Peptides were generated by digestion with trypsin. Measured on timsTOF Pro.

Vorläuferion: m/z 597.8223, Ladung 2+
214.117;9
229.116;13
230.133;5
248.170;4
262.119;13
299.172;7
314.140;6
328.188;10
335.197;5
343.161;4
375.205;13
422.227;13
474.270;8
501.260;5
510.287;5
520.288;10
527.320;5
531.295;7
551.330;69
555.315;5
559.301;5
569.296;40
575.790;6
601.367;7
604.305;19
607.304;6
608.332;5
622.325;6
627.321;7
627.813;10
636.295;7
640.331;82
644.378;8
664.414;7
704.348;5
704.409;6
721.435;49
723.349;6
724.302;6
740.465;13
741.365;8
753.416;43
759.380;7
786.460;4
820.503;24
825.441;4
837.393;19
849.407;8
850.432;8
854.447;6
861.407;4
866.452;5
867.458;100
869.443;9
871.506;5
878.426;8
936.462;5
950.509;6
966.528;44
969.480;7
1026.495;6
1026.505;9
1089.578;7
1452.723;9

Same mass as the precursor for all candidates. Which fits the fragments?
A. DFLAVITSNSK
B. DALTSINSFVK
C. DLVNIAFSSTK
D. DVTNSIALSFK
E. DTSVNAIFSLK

Option: C; peptide: DLVNIAFSSTK. Match counts for b and y ions: 0 for A, 0 for B, 10 for C, 0 for D and 0 for E.

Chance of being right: 0.99
Peak identities: internal-VN = 214.117; b2 = 229.116; internal-NIA = 299.172; b3 = 328.188; y3 = 335.197; y4 = 422.227; a5 = 527.320; b5 = 555.315; y5 = 569.296; y6-H2O = 622.325; y6 = 640.331; y7 = 753.416; y8-NH3 = 850.432; y8 = 867.458; y9 = 966.528